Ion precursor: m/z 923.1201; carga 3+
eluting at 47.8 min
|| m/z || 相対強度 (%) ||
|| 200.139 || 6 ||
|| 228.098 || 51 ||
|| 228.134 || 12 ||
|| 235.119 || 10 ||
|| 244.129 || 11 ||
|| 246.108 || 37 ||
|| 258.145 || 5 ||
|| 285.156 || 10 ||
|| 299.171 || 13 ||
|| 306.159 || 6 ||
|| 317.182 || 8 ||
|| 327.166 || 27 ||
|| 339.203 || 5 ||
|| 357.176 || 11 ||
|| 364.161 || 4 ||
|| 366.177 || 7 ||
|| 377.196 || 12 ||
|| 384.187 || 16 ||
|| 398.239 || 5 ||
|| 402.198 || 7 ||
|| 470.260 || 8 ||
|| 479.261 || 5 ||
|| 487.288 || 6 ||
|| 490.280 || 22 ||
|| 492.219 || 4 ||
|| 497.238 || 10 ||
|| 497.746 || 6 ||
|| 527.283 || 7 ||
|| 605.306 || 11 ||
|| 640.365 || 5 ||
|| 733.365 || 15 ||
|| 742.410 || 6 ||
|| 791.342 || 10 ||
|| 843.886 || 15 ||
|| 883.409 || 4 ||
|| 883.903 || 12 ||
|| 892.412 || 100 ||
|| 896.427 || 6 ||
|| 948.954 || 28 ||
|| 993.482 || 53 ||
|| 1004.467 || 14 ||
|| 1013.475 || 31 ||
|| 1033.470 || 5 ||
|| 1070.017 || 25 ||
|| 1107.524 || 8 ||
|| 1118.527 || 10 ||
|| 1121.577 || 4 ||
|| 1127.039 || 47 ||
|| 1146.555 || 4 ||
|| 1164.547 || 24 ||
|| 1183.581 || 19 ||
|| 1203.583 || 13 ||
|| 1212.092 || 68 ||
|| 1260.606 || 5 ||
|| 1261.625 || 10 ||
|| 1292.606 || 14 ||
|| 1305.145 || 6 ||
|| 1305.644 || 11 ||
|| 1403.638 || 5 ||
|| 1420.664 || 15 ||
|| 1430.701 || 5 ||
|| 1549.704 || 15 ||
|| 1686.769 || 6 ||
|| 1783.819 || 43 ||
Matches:
* SASVGLNIELPHEQQGNPYQDIAMR [very strong, 99%]
Chemical formula: C118H187N35O40S; Calculated mass: 2766.3395 Da; Mass error: -0.4 ppm; Intensity explained: 89%; Bond coverage: 22 of 24
Interpreted peaks:
- y15++, 892.412
- y21++, 1212.092
- y8+, 993.482
- b3-H2O+, 228.098
- y19++, 1127.039
- y15+, 1783.819
- b3+, 246.108
- y17++, 1013.475
- y16++, 948.954
- b4-H2O+, 327.166
- y18++, 1070.017
- y10+, 1164.547
- y4+, 490.280
- y20++, 1183.581
- b5-H2O+, 384.187
- y13+, 1549.704
- y12+, 1420.664
- y6+, 733.365
- y14++, 843.886
- y17-H2O++, 1004.467
- y11+, 1292.606
- y21-NH3++, 1203.583
- y3+, 377.196
- int. LN, 228.134
- y15-NH3++, 883.903
- y23++ M+1, 1305.644
- y5+, 605.306
- int. NIE, 357.176
- int. SVG, 244.129
- y19-NH3++, 1118.527
- int. GLN, 285.156
- int. PH, 235.119
- y22++, 1261.625
- y9+, 1107.524
- int. LNIE, 470.260
- b5+, 402.198
- y14+, 1686.769
- y7+, 896.427
- b8+, 742.410
- y23++, 1305.145
- int. LN-CO, 200.139
- y2+, 306.159
- y12-NH3+, 1403.638
- int. GLNI, 398.239
- int. ASV, 258.145
- y15-H2O++, 883.409
- int. PHEQ, 492.219
- int. PHE, 364.161

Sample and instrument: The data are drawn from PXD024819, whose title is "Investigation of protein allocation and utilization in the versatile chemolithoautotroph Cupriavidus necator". Sample: Cupriavidus necator H16. Sample conditions: strain: H16 (DSM 428); genome: GCA_000009285.2; material: whole cells; setting: chemostat steady state; medium: minimal medium, ammonium limitation (fructose carbon source); dilution rate: 0.20 per hour. Peptides were produced with trypsin as the protease. Instrument: Q Exactive HF; fragmentation: HCD.